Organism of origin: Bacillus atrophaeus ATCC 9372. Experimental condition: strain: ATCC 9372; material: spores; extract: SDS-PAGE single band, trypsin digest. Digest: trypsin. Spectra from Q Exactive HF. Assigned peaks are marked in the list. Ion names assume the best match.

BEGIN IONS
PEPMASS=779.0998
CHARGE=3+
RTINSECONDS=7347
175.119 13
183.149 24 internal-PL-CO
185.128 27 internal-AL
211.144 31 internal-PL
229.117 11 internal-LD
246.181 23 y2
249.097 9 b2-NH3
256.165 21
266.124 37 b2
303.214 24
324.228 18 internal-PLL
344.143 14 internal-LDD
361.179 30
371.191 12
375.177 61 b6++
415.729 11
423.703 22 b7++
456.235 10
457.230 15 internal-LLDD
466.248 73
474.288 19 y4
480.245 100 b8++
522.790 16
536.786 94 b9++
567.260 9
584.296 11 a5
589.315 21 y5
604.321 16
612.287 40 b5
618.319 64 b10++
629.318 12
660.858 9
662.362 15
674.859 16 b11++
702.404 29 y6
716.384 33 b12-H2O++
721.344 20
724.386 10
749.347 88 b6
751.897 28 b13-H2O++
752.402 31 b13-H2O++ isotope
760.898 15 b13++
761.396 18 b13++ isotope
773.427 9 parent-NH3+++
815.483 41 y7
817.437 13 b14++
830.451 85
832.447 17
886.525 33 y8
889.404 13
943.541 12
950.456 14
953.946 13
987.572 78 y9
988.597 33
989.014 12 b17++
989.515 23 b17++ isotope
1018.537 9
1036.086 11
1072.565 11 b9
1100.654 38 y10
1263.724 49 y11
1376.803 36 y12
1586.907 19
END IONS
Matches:
- HQAQFHPLLYLTALLDDIVK (confidence 99%)
Modified residues: none
Chemical formula: C110H171N27O29
Theoretical neutral mass: 2334.2736 Da
Mass error: +1.7 ppm
Organism: Bacillus atrophaeus
Observed mass: 2334.278 Da